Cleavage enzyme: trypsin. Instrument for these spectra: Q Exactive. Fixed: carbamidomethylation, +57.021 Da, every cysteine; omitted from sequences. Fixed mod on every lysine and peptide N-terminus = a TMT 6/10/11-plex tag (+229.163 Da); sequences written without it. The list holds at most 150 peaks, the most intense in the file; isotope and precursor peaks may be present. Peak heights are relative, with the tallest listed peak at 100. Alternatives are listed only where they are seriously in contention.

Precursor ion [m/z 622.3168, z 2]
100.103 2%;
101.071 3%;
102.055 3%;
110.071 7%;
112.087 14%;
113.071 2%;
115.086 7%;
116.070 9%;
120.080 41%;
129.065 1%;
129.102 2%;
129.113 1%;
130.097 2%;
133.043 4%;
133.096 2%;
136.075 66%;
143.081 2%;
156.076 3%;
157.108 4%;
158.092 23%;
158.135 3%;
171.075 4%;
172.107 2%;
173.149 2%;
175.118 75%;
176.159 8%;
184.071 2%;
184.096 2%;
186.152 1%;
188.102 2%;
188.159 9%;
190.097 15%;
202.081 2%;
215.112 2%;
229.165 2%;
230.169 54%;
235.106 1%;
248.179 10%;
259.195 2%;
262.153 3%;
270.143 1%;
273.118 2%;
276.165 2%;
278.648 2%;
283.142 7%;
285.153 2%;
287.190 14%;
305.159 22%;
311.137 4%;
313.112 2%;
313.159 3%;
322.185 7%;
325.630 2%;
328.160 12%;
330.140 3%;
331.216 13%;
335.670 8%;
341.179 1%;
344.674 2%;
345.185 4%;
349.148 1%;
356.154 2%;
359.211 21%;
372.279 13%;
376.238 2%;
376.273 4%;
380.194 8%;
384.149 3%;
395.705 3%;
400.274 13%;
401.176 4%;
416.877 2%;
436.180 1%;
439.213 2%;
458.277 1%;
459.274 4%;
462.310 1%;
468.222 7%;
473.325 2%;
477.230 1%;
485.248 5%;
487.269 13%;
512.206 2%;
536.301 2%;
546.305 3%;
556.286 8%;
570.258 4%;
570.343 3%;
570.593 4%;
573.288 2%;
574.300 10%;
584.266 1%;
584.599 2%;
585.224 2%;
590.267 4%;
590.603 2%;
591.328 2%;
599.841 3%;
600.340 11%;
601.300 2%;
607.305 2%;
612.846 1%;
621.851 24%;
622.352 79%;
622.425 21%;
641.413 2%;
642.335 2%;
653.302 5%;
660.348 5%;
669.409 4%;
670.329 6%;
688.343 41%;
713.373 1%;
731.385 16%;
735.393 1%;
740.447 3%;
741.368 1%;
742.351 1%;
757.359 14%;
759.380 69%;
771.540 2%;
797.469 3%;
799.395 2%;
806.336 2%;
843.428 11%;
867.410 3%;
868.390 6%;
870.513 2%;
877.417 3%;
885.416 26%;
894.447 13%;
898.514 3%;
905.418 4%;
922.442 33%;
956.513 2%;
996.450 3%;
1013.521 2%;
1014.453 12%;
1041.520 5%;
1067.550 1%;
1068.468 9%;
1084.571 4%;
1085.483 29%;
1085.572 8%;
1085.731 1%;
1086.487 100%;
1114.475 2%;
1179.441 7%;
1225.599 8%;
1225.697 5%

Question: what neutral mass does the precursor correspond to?
M = (m/z − 1.00728) × 2 = 1242.619 Da.

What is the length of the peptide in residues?
It has 8 residues.

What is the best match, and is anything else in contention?
EQSNAYFR
Assignment confidence: confident
Also possible: none close

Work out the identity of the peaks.
101.071 = immonium Q; 102.055 = immonium E; 112.087 = immonium R-NH3; 120.080 = immonium F; 129.113 = immonium R; 136.075 = immonium Y; 157.108 = y_1-H2O; 158.092 = y_1-NH3; 175.118 = y_1; 184.071 = SN-H2O internal; 202.081 = SN internal; 230.169 = cleaved tag; 235.106 = AY internal; 273.118 = SNA internal; 278.648 = y_4²⁺; 283.142 = YF-CO internal; 305.159 = y_2-NH3; 311.137 = YF internal; 322.185 = y_2; 330.140 = QSN internal; 331.216 = a_1; 335.670 = y_5²⁺; 349.148 = NAY internal; 359.211 = b_1; 401.176 = QSNA internal; 436.180 = SNAY internal; 459.274 = a_2; 468.222 = y_3-NH3; 485.248 = y_3; 487.269 = b_2; 546.305 = a_3; 556.286 = y_4; 574.300 = b_3; 653.302 = y_5-NH3; 660.348 = a_4; 670.329 = y_5; 688.343 = b_4; 731.385 = a_5; 741.368 = b_5-H2O; 742.351 = b_5-NH3; 757.359 = y_6; 759.380 = b_5; 867.410 = y_7-H2O; 868.390 = y_7-NH3; 885.416 = y_7; 894.447 = a_6; 905.418 = b_6-NH3; 922.442 = b_6

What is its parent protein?
Uncharacterized protein (NEMVEDRAFT_v1g243058, A7S5T2), residues 174 to 181.

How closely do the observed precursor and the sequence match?
Expected m/z 622.3171; deviation -0.4 ppm.